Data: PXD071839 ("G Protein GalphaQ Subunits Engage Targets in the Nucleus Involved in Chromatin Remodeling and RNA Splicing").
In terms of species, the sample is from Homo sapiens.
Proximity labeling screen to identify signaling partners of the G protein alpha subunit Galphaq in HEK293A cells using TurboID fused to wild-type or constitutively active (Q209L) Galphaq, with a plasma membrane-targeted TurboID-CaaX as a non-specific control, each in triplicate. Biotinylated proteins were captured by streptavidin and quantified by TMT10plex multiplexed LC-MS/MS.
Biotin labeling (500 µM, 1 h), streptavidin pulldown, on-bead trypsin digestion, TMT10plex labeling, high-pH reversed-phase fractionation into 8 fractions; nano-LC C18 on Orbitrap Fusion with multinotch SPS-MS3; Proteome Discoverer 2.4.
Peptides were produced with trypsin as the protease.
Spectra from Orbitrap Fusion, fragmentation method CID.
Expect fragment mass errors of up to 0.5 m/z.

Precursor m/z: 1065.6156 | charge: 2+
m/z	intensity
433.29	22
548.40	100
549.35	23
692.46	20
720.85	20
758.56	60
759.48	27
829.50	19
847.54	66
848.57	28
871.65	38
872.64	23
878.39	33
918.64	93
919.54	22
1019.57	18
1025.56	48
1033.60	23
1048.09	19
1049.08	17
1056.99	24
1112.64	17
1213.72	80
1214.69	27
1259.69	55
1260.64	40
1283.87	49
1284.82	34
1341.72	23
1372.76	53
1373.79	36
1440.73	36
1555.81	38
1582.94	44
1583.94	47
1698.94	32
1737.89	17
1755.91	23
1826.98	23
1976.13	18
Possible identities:
1. (+304.21)-VEVSQPEADLPLPK(+304.21) [0.90]
Modifications: a TMTpro tag on the N-terminus and a TMTpro tag on K14 | Theoretical neutral mass: 2129.2229 Da | Precursor mass error: -2.9 ppm | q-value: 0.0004 | Protein match: Protein AHNAK2 (AHNAK2, Q8IVF2) | Protein positions: 5111-5124 | Organism: Homo sapiens | Measured neutral mass: 2129.217 Da
Matched peaks: {"548.40": "y(2)", "847.54": "b(5)", "758.56": "y(4)", "1259.69": "b(9)", "1372.76": "b(10)", "1283.87": "y(9)", "1583.94": "b(12) 13C", "1582.94": "b(12)", "1260.64": "b(9) 13C", "871.65": "y(5)", "1373.79": "b(10) 13C", "1284.82": "y(9) 13C", "848.57": "b(5) 13C", "759.48": "y(4) 13C", "1056.99": "p-H2O²⁺", "872.64": "y(5) 13C", "549.35": "y(2) 13C", "433.29": "y(1)-H2O", "829.50": "b(5)-H2O"}